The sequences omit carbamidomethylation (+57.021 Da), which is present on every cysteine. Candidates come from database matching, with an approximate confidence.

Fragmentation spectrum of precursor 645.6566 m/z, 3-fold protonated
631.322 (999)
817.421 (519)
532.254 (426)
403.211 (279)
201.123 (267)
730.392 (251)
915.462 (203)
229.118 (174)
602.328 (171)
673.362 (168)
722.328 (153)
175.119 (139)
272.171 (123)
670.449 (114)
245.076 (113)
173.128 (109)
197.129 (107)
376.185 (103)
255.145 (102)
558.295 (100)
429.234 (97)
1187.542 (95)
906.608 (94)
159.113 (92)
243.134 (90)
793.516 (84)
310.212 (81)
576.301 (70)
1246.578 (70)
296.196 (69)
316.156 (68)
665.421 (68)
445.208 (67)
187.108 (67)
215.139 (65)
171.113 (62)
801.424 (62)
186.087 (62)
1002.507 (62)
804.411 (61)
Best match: LSLDFLDEGQSVVEMPR, confident
Monoisotopic mass: 1933.9455 Da | Precursor error: +1.3 ppm | Intensity explained: 71% | Backbone bonds with an ion: 13 of 16 | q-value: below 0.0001 | Protein match: Probable inorganic carbon transporter subunit DabA (dabA, O67026) | Location: 176-192 | Neutral mass: 1933.948 Da
Annotation:
631.322 (999) y5+
817.421 (519) y7+
532.254 (426) y4+
403.211 (279) y3+
201.123 (267) b2+
730.392 (251) y6+
915.462 (203) ?
229.118 (174) int. LD
602.328 (171) ?
673.362 (168) ?
722.328 (153) ?
175.119 (139) y1+
272.171 (123) y2+
670.449 (114) ?
245.076 (113) int. DE
173.128 (109) a2+
197.129 (107) ?
376.185 (103) int. LDF
255.145 (102) y2-NH3+
558.295 (100) b5-H2O+
429.234 (97) b4+
1187.542 (95) ?
906.608 (94) ?
159.113 (92) int. SV-CO
243.134 (90) ?
793.516 (84) ?
310.212 (81) ?
576.301 (70) b5+
1246.578 (70) y11+
296.196 (69) b3-H2O+
316.156 (68) ?
665.421 (68) ?
445.208 (67) ?
187.108 (67) int. SV
215.139 (65) ?
171.113 (62) ?
801.424 (62) ?
186.087 (62) int. GQ
1002.507 (62) y9+
804.411 (61) b7+

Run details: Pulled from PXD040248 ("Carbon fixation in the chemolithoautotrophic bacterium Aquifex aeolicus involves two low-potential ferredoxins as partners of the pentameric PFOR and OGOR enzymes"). Origin (species): Aquifex aeolicus. Sample details: strain: VF5; material: cells; medium: SME mineral medium with thiosulfate under H2/CO2; time: late exponential phase; extract: total protein extract (5% SDS), S-Trap digestion. Digestion: trypsin. Spectra were acquired by HCD fragmentation; the instrument was Q Exactive.